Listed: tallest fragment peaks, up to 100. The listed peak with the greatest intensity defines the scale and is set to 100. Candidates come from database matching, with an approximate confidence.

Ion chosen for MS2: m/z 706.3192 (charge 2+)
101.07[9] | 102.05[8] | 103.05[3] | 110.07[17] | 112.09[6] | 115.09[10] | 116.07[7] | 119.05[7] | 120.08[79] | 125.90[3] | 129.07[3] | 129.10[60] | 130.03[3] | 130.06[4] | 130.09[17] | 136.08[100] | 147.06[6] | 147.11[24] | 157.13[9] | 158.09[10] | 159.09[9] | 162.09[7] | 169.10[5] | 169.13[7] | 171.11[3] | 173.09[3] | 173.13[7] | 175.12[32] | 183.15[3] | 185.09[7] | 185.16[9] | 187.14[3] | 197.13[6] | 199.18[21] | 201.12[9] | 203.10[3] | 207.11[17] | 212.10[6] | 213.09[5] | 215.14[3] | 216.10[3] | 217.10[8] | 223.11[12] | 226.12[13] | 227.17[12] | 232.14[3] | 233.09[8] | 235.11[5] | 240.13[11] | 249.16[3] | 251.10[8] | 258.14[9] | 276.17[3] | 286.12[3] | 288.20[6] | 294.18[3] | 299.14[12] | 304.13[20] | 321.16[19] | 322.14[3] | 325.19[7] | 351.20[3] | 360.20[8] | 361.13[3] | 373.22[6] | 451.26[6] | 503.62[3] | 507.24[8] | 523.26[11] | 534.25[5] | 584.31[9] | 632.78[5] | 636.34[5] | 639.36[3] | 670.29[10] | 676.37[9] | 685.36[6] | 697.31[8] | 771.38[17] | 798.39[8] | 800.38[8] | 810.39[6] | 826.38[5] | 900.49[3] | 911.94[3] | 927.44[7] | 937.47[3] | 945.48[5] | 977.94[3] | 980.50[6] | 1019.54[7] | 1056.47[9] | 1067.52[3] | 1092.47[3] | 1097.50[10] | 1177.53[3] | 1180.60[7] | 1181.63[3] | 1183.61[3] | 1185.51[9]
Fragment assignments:
102.05 → imm E
120.08 → imm F
129.10 → y1-H2O
130.09 → y1-NH3
136.08 → imm Y
147.11 → y1
159.09 → imm W
207.11 → a2
217.10 → b2-H2O
235.11 → b2
304.13 → b3-H2O
321.16 → y2
322.14 → b3
507.24 → y3
632.78 → y9^2+
670.29 → y4
697.31 → prec-H2O^2+
798.39 → y5
927.44 → y6
1177.53 → y8
Candidate: FSSYEKYWC(pam)K
Confidence in the match: good
Mods: propionamide on C9 | Elemental formula: C67H90N14O18S | Mass error: -2.8 ppm | Cleavages seen: 9 of 9 | Source protein: Polymeric immunoglobulin receptor (PIGR, P01833) | Residues: 488-497 | Taxon: Homo sapiens | Measured neutral mass: 1410.624 Da

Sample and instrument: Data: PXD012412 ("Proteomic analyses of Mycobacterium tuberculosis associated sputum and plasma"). Organisms in this study: Mycobacterium tuberculosis and Homo sapiens. Digestion of the proteins employed trypsin. MS/MS on Q Exactive, fragmentation by HCD.